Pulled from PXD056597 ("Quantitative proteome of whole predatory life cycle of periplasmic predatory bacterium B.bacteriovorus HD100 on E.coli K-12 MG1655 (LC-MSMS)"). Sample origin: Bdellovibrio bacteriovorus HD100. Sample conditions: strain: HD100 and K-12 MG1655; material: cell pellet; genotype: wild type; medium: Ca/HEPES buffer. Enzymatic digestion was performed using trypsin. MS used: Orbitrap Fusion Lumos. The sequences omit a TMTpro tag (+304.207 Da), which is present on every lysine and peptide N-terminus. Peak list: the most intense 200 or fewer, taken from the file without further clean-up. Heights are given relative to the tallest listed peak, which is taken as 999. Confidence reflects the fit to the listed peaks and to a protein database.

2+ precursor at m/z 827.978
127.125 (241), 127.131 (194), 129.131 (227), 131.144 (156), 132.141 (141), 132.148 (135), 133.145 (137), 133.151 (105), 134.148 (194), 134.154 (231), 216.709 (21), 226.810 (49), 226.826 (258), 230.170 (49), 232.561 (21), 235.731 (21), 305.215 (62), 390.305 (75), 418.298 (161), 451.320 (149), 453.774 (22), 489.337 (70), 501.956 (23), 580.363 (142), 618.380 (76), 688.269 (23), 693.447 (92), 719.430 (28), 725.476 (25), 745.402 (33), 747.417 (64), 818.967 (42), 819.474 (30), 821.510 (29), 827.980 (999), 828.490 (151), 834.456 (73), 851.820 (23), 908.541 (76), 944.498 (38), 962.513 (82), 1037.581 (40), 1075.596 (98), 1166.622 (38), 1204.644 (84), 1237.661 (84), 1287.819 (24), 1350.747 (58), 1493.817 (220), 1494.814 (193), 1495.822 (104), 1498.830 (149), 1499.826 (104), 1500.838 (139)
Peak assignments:
451.320	y1
580.363	y2
693.447	y3
821.510	y4
908.541	y5
1037.581	y6
1166.622	y7
1237.661	y8
418.298	b1
489.337	b2
618.380	b3
747.417	b4
834.456	b5
962.513	b6
1075.596	b7
1204.644	b8
944.498	b6-H2O
390.305	a1
719.430	a4
818.967	p-H2O(2+)
827.980	p(2+)
305.215	tag ion
127.125	reporter
127.131	reporter
129.131	reporter
131.144	reporter
132.141	reporter
132.148	reporter
133.145	reporter
133.151	reporter
134.148	reporter
134.154	reporter
819.474	p-H2O(2+) isotope
Ranking: {"LAEESQIEK": "very strong, 99%"}
Modifications: only the fixed ones | Theoretical neutral mass: 1653.9434 Da | Intensity explained: 72% | Backbone bonds with an ion: 8 of 8 | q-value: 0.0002 | Organism: Bdellovibrio bacteriovorus | Observed mass: 1653.941 Da | Order not fixed by the main ion series: none